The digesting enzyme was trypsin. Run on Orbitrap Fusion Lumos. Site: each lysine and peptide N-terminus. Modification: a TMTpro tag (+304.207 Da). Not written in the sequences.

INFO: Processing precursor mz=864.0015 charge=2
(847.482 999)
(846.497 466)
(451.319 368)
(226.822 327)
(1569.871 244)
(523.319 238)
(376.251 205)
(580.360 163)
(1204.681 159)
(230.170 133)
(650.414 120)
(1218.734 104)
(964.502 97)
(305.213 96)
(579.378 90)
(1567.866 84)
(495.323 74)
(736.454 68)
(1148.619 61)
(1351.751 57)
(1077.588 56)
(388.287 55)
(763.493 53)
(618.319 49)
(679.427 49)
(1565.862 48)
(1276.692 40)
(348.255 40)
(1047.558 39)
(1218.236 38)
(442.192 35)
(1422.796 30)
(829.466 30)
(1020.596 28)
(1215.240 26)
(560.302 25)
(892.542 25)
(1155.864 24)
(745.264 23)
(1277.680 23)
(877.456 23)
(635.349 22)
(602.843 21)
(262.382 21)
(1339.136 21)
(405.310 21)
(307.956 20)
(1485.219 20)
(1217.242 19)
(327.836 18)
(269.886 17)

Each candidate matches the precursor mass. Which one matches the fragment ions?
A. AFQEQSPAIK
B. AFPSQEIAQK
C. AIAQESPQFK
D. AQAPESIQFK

(B)

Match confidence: 0.99
Identified fragments: 451.32 is y1, 523.32 is b2, 376.25 is b1, 1204.68 is y8, 650.41 is y3, 964.50 is b6, 305.21 is tag ion, 579.38 is y2, 495.32 is a2, 1148.62 is b8, 1351.75 is y9, 1077.59 is b7, 763.49 is y4, 1276.69 is b9, 348.26 is a1, 442.19 is int. PSQE, 1020.60 is y6, 892.54 is y5, 602.84 is y8²⁺